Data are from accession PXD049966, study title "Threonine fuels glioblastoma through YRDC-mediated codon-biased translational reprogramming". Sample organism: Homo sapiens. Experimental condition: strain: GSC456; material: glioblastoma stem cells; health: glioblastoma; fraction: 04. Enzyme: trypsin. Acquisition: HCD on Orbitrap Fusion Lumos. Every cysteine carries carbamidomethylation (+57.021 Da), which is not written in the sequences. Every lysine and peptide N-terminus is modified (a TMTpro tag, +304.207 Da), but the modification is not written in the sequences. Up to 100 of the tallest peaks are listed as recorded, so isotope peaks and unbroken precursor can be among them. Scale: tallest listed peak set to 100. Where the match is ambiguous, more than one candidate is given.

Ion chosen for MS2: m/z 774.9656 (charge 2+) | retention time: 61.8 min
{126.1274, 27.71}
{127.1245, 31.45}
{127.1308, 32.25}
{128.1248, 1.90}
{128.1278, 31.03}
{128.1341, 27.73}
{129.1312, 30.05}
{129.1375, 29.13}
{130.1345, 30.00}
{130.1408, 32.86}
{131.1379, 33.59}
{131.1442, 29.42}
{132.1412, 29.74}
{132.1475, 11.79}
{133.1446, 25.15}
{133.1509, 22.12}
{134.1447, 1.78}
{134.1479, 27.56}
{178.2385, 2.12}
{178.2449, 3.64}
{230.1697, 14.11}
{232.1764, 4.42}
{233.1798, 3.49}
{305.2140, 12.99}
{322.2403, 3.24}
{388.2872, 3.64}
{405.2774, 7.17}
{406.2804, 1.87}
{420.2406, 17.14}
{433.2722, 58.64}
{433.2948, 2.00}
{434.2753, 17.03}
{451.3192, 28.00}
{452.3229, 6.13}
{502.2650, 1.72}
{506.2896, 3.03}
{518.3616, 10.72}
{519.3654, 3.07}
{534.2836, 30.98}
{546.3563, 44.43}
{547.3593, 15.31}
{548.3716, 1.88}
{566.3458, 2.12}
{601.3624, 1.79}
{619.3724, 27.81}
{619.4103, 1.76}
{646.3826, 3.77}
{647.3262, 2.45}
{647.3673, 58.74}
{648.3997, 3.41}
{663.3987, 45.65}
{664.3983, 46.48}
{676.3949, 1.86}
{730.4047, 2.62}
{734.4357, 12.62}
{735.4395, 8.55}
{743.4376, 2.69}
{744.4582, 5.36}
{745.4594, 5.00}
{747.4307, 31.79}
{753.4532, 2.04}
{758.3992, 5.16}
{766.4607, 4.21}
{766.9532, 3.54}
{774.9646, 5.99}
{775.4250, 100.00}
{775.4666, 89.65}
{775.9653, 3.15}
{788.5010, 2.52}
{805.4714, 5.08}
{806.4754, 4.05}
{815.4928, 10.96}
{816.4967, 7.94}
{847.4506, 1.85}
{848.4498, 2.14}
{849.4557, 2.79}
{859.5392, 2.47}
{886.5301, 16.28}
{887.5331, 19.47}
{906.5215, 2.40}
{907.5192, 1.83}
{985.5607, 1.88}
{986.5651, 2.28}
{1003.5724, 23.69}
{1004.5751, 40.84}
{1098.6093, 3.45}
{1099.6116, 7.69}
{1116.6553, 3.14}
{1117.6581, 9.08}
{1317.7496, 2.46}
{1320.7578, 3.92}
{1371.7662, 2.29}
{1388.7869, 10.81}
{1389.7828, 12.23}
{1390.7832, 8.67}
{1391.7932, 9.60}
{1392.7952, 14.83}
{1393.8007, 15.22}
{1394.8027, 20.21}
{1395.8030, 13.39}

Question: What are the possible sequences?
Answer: {"QLPTAAPDK": "99%"}

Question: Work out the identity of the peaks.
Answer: 126.1274 -> reporter ion, 127.1245 -> reporter ion, 127.1308 -> reporter ion, 128.1248 -> reporter ion, 128.1278 -> reporter ion, 128.1341 -> reporter ion, 129.1312 -> reporter ion, 129.1375 -> reporter ion, 130.1345 -> reporter ion, 130.1408 -> reporter ion, 131.1379 -> reporter ion, 131.1442 -> reporter ion, 132.1412 -> reporter ion, 132.1475 -> reporter ion, 133.1446 -> reporter ion, 133.1509 -> reporter ion, 134.1447 -> reporter ion, 134.1479 -> reporter ion, 305.2140 -> whole tag, 405.2774 -> a1+, 406.2804 -> a1+ 13C, 433.2722 -> b1+, 434.2753 -> b1+ 13C, 451.3192 -> y1+, 452.3229 -> y1+ 13C, 518.3616 -> a2+, 519.3654 -> a2+ 13C, 546.3563 -> b2+, 547.3593 -> b2+ 13C, 566.3458 -> y2+, 663.3987 -> y3+, 734.4357 -> y4+, 735.4395 -> y4+ 13C, 744.4582 -> b4+, 745.4594 -> b4+ 13C, 774.9646 -> prec++, 805.4714 -> y5+, 806.4754 -> y5+ 13C, 815.4928 -> b5+, 816.4967 -> b5+ 13C, 886.5301 -> b6+, 906.5215 -> y6+, 907.5192 -> y6+ 13C, 985.5607 -> y7-H2O+, 986.5651 -> y7-H2O+ 13C, 1003.5724 -> y7+, 1098.6093 -> b8+, 1116.6553 -> y8+